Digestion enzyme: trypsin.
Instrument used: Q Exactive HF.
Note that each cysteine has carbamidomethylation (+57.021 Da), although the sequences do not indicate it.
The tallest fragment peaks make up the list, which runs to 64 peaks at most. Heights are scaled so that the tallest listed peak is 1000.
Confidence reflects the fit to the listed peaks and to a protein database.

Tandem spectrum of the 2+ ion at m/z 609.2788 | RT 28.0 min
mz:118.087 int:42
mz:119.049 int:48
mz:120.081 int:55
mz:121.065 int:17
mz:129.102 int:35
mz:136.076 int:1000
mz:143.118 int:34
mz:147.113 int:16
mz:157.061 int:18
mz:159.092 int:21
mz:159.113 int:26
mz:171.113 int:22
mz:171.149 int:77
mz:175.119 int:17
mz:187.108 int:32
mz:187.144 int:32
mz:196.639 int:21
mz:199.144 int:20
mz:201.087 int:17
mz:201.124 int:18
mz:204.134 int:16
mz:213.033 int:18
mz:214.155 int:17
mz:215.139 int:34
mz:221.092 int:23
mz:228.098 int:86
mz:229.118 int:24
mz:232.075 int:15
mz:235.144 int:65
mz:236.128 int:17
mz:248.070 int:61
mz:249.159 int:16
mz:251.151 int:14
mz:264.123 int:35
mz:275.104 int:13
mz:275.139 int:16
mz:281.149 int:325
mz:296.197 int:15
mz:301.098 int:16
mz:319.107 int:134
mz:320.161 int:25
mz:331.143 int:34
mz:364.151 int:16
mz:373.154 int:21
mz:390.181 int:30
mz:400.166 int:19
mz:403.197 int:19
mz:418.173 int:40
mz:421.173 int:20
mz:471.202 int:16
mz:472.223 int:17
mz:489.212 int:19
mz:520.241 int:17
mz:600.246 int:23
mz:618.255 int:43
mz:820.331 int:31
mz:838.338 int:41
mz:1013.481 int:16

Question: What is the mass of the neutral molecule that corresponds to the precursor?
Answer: (m/z − 1.00728) × 2 = 1216.543 Da.

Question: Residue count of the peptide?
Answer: Peptide length = 11 residues.

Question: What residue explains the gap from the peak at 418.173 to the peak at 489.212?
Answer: They sit 71.039 apart, and that matches alanine (A) (residue mass 71.037).

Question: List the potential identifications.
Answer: SCAVAEYGVYV - 99%

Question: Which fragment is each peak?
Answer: {"118.087": "y1+", "136.076": "imm Y", "143.118": "internal-AV-CO", "171.113": "internal-AV", "201.087": "internal-AE", "221.092": "internal-YG", "232.075": "internal-CA", "248.070": "b2+", "281.149": "y2+", "301.098": "b3-H2O+", "319.107": "b3+", "320.161": "internal-YGV", "331.143": "internal-CAV", "364.151": "internal-AEY", "390.181": "a4+", "400.166": "b4-H2O+", "418.173": "b4+", "421.173": "internal-AEYG", "471.202": "b5-H2O+", "489.212": "b5+", "600.246": "b6-H2O+", "618.255": "b6+", "820.331": "b8-H2O+", "838.338": "b8+"}

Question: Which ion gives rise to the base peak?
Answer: m/z 136.076 corresponds to imm Y, i.e. the immonium ion of tyrosine.

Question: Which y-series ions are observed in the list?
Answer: y1 and y2.

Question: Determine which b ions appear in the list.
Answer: b2, b3, b4, b5, b6 and b8.